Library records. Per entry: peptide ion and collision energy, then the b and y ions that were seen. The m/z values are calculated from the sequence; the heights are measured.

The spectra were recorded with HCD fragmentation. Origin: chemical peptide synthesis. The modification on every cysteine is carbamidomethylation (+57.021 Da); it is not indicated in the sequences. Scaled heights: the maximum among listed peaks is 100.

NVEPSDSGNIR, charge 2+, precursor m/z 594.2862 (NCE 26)
> 175.119 3 y1
> 214.119 48 b2
> 343.161 32 b3
> 423.209 18 y8++
> 459.267 4 y4
> 487.731 7 y9++
> 546.299 8 y5
> 661.326 4 y6
> 748.358 4 y7
> 845.411 100 y8
> 974.454 34 y9

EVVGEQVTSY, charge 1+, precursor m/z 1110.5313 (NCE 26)
> 182.081 1 y1
> 229.118 8 b2
> 269.113 3 y2
> 328.187 8 b3
> 370.161 6 y3
> 385.208 7 b4
> 469.229 4 y4
> 514.251 25 b5
> 597.288 28 y5
> 642.309 84 b6
> 726.330 3 y6
> 741.378 100 b7
> 783.352 10 y7
> 842.425 35 b8
> 882.420 24 y8
> 929.457 16 b9

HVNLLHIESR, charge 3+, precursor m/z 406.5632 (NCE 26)
> 175.119 5 y1
> 237.135 23 b2
> 252.642 2 y4++
> 262.151 33 y2
> 289.176 1 b5++
> 321.172 69 y5++
> 351.178 12 b3
> 357.706 54 b6++
> 377.714 10 y6++
> 391.194 53 y3
> 414.248 8 b7++
> 434.256 5 y7++
> 464.262 58 b4
> 478.769 7 b8++
> 491.277 39 y8++
> 504.278 100 y4
> 522.285 1 b9++
> 540.812 36 y9++
> 577.346 64 b5
> 641.337 64 y5
> 714.405 10 b6
> 754.421 11 y6
> 867.505 4 y7

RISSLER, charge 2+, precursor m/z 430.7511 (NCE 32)
> 175.119 100 y1
> 444.257 11 b4
> 557.341 30 b5
> 591.310 29 y5
> 686.383 47 b6
> 704.394 26 y6

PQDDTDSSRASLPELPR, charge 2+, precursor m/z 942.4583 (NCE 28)
> 175.119 5 y1
> 226.119 4 b2
> 272.172 10 y2
> 385.256 38 y3
> 606.838 85 y11++
> 611.351 17 y5
> 672.247 14 b6
> 714.876 100 y13++
> 772.389 73 y14++
> 806.876 5 b15++
> 811.467 3 y7
> 829.903 9 y15++
> 882.504 4 y8
> 893.932 5 y16++
> 1002.412 4 b9
> 1212.670 6 y11
> 1273.566 5 b12
> 1499.661 16 b14
> 1612.745 4 b15

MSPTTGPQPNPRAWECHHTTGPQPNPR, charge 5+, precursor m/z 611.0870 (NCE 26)
> 175.119 1 y1
> 219.080 13 b2
> 242.137 19 y4++
> 272.172 9 y2
> 354.693 2 y6++
> 383.204 1 y7++
> 386.215 4 y3
> 417.180 1 b4
> 433.728 1 y8++
> 483.267 100 y4
> 518.228 1 b5
> 552.781 2 y10++
> 575.249 4 b6
> 621.310 1 y11++
> 672.302 1 b7
> 701.326 1 y12++
> 708.379 1 y6
> 719.005 2 y18+++
> 729.327 1 b19+++
> 751.356 22 y19+++
> 765.400 1 y7
> 782.016 1 b21+++
> 794.042 1 y20+++
> 800.361 1 b8
> 814.367 1 b22+++
> 826.393 2 y21+++
> 845.400 4 y22+++
> 866.448 1 y8
> 879.083 4 y23+++
> 912.765 2 y24+++
> 967.496 1 y9

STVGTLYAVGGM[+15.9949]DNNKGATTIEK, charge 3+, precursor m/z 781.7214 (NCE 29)
> 147.113 13 y1
> 189.087 41 b2
> 276.155 19 y2
> 389.239 15 y3
> 446.225 9 b5
> 490.287 12 y4
> 697.833 12 y13++
> 719.393 23 y7
> 726.343 100 y14++
> 775.878 64 y15++
> 811.396 73 y16++
> 892.928 91 y17++
> 949.470 40 y18++
> 999.994 21 y19++
> 1028.504 57 y20++
> 1075.574 7 y10
> 1078.039 16 y21++
> 1451.679 14 y14

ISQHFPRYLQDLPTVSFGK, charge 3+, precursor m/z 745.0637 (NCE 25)
> 147.113 10 y1
> 201.123 8 b2
> 204.134 25 y2
> 329.182 2 b3
> 351.203 14 y3
> 368.205 13 y7++
> 424.747 1 y8++
> 433.735 3 b7++
> 438.235 20 y4
> 466.241 21 b4
> 515.267 6 b8++
> 537.303 6 y5
> 546.290 2 y10++
> 571.809 16 b9++
> 613.309 34 b5
> 635.838 18 b10++
> 638.351 4 y6
> 693.352 58 b11++
> 735.404 63 y7
> 749.894 49 b12++
> 762.414 4 y13++
> 798.420 3 b13++
> 810.941 100 y14++
> 848.488 19 y8
> 848.944 8 b14++
> 884.475 71 y15++
> 898.478 7 b15++
> 941.994 8 b16++
> 953.005 63 y16++
> 963.515 13 y9
> 1015.528 1 b17++
> 1017.034 11 y17++
> 1029.526 1 b8
> 1044.039 5 b18++
> 1060.550 10 y18++
> 1091.573 6 y10
> 1142.611 2 b9
> 1204.657 2 y11
> 1367.721 2 y12
> 1385.696 4 b11
> 1498.780 5 b12

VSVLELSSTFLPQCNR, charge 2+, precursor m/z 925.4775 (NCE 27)
> 175.119 8 y1
> 286.176 13 b3
> 399.260 7 b4
> 528.303 8 b5
> 674.304 100 y5
> 787.388 16 y6
> 934.456 26 y7
> 1035.504 20 y8
> 1122.536 54 y9
> 1176.651 9 b11
> 1209.568 46 y10
> 1322.652 25 y11
> 1451.695 11 y12

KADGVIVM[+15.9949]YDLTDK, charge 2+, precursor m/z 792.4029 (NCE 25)
> 147.113 34 y1
> 200.139 29 b2
> 262.140 42 y2
> 315.166 98 b3
> 363.187 43 y3
> 372.188 5 b4
> 471.256 96 b5
> 476.271 71 y4
> 584.340 72 b6
> 591.298 18 y5
> 683.409 48 b7
> 719.350 3 b13++
> 728.355 17 y13++
> 754.362 32 y6
> 830.444 18 b8
> 901.397 56 y7
> 993.507 12 b9
> 1000.466 94 y8
> 1108.534 55 b10
> 1113.550 100 y9
> 1212.618 11 y10
> 1221.618 23 b11
> 1269.640 69 y11
> 1322.666 18 b12
> 1384.667 42 y12
> 1437.693 24 b13
> 1455.704 37 y13

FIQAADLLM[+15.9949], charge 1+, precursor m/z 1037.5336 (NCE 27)
> 166.053 19 y1
> 261.160 14 b2
> 279.137 37 y2
> 389.218 54 b3
> 392.221 11 y3
> 460.255 38 b4
> 507.248 16 y4
> 531.293 26 b5
> 578.285 16 y5
> 646.320 100 b6
> 649.323 17 y6
> 759.404 96 b7
> 777.381 15 y7
> 872.488 28 b8

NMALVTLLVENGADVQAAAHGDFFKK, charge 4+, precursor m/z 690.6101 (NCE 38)
> 147.113 54 y1
> 246.091 90 b2
> 275.208 38 y2
> 317.128 100 b3
> 317.168 5 y8+++
> 422.276 10 y3
> 430.212 50 b4
> 439.730 4 y7++
> 529.280 19 b5
> 546.285 11 y10++
> 569.345 31 y4
> 610.315 15 y11++
> 630.328 27 b6
> 659.849 11 y12++
> 717.362 16 y13++
> 741.393 54 y6
> 743.412 24 b7
> 744.387 59 y21+++
> 781.392 24 y15++
> 838.413 15 y16++
> 878.452 48 y7
> 902.934 13 y17++
> 949.489 36 y8
> 952.469 13 y18++
> 1020.526 39 y9
> 1038.531 5 b21++
> 1091.563 48 y10
> 1219.622 20 y11
> 1318.690 12 y12
> 1433.717 12 y13

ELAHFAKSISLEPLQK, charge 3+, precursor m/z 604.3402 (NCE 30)
> 147.113 25 y1
> 243.134 20 b2
> 275.171 18 y2
> 364.221 2 y6++
> 388.255 3 y3
> 407.737 3 y7++
> 442.735 9 b8++
> 451.230 13 b4
> 485.308 98 y4
> 499.277 7 b9++
> 542.793 9 b10++
> 571.843 6 y10++
> 599.335 9 b11++
> 614.351 27 y5
> 663.856 10 b12++
> 669.336 24 b6
> 680.895 24 y12++
> 712.383 10 b13++
> 727.435 34 y6
> 749.425 25 y13++
> 768.925 7 b14++
> 784.943 25 y14++
> 797.430 15 b7
> 814.467 100 y7
> 884.462 11 b8
> 927.551 11 y8
> 997.547 3 b9
> 1014.583 16 y9
> 1084.579 3 b10
> 1213.715 2 y11
> 1326.705 3 b12